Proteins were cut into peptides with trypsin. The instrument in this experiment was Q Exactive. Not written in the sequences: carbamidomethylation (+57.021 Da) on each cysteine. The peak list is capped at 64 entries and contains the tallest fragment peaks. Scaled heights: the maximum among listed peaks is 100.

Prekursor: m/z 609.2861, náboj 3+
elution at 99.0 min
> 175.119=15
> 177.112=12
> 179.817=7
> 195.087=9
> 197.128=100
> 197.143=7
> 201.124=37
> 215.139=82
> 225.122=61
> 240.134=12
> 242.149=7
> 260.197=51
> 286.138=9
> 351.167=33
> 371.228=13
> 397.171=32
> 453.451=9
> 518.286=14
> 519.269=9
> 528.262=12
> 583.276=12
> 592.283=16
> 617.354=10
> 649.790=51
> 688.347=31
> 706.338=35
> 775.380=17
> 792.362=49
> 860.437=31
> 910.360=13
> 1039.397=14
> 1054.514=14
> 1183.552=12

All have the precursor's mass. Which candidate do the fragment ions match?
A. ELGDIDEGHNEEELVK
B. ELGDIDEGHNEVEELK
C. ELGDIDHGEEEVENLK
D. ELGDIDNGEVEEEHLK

The answer is ELGDIDEGHNEVEELK, option B. Matches among the b and y ions: 9 for A, 11 for B, 8 for C and 7 for D.

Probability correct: 99%
Marked peaks: 260.20: y2, 518.29: y4, 617.35: y5, 860.44: y7, 1054.51: y9, 1183.55: y10, 592.28: y10++, 649.79: y11++, 706.34: y12++, 792.36: y14++, 528.26: b5, 371.23: y3-H2O, 583.28: y10-H2O++, 225.12: b2-H2O, 397.17: b4-H2O, 215.14: a2, 195.09: internal-GH, 286.14: internal-LGD